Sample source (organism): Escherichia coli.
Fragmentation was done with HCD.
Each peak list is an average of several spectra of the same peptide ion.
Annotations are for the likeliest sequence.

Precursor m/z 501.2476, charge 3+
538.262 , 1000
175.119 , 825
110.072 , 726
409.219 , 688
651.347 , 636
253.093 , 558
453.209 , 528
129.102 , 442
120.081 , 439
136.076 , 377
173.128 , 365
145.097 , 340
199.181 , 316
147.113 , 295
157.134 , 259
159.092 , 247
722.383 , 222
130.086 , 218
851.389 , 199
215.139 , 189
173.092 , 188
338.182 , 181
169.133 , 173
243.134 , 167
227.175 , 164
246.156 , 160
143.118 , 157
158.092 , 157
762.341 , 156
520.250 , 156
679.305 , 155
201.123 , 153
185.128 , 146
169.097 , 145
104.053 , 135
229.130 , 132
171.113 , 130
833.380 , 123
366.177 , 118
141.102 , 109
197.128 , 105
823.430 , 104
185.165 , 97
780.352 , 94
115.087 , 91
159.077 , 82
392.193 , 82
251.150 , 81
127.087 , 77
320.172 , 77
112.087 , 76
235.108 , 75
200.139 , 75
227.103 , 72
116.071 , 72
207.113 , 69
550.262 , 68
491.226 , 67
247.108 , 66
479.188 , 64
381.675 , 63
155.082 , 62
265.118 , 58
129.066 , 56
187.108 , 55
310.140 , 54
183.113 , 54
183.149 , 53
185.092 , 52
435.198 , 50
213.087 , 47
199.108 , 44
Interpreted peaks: 175.119 y1 +R; 246.156 y2 +A; 409.219 y3 +Y; 538.262 y4 +E; 651.347 y5 +L; 722.383 y6 +A; 823.430 y7 +T; 201.123 b2 +SI; 338.182 b3 +H; 453.209 b4 +D; 550.262 b5 +P; 679.305 b6 +E; 780.352 b7 +T; 851.389 b8 +A; 158.092 y1-NH3; 229.130 y2-NH3; 392.193 y3-NH3; 520.250 y4-H2O; 183.113 b2-H2O; 320.172 b3-H2O; 435.198 b4-H2O; 762.341 b7-H2O; 381.675 b7-H2O^2; 833.380 b8-H2O; 173.128 a2; 145.097 internal TA-CO; 155.082 internal TA-H2O; 157.134 internal AL-CO; 173.092 internal TA; 185.092 internal DP-CO; 185.128 internal AL; 199.108 internal PE-CO; 207.113 internal YA-CO; 213.087 internal DP; 215.139 internal LE-CO; 227.103 internal PE; 235.108 internal YA; 243.134 internal LE; 251.150 internal IH; 253.093 internal HD; 366.177 internal IHD; 479.188 internal HDPE; 110.072 imm(H); 112.087 imm(R-NH3); 136.076 imm(Y)
Peptide matches:
#1 SIHDPETALEYAR, very strong
Monoisotopic mass: 1500.7209 Da | Cleavages seen: 11 of 12 | Source protein: Phospho-2-dehydro-3-deoxyheptonate aldolase, Tyr-sensitive (aroF, P00888) | Residues: 63-75 | Residues whose order the peaks leave open: S1-I2